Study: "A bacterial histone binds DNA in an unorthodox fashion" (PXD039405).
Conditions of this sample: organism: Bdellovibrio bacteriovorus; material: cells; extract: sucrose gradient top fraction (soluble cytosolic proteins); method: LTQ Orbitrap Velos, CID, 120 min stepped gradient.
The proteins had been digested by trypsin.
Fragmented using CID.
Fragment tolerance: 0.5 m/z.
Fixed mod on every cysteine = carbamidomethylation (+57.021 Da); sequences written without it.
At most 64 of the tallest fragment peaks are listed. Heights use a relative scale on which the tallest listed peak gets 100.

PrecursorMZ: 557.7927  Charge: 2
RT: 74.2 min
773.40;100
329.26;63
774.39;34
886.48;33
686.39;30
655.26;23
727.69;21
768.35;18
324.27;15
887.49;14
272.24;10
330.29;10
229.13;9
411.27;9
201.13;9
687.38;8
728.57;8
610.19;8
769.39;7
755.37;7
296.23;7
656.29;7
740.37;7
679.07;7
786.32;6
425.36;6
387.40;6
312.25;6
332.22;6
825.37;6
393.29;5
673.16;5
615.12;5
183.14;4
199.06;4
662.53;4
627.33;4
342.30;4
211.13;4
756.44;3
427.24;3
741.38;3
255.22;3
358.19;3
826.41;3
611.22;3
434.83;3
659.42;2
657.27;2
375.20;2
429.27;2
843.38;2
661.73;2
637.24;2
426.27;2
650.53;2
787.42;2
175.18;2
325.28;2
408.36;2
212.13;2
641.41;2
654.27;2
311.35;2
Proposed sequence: EVISEDIGPR (almost certain)
Mods: none | Chemical formula: C47H79N13O18 | Monoisotopic mass: 1113.5666 Da | Explained intensity: 75% | Bond coverage: 6 of 9 | Protein's organism: Bdellovibrio bacteriovorus | Measured neutral mass: 1113.571 Da | Stretches of unproven order: E1-V2, E5-I7
Interpreted peaks: 773.40 is y7, 329.26 is y3, 774.39 is y7 isotope, 886.48 is y8, 686.39 is y6, 655.26 is b6-H2O, 768.35 is b7-H2O, 324.27 is b3-H2O, 887.49 is y8 isotope, 272.24 is y2, 229.13 is b2, 411.27 is b4-H2O, 201.13 is a2, 687.38 is y6 isotope, 769.39 is b7-H2O isotope, 755.37 is y7-H2O, 656.29 is b6-H2O isotope, 786.32 is b7, 425.36 is y4-NH3, 312.25 is y3-NH3, 825.37 is b8-H2O, 342.30 is b3, 211.13 is b2-H2O, 255.22 is y2-NH3, 826.41 is b8-H2O isotope, 429.27 is b4, 843.38 is b8, 426.27 is y4-NH3 isotope, 787.42 is b7 isotope, 175.18 is y1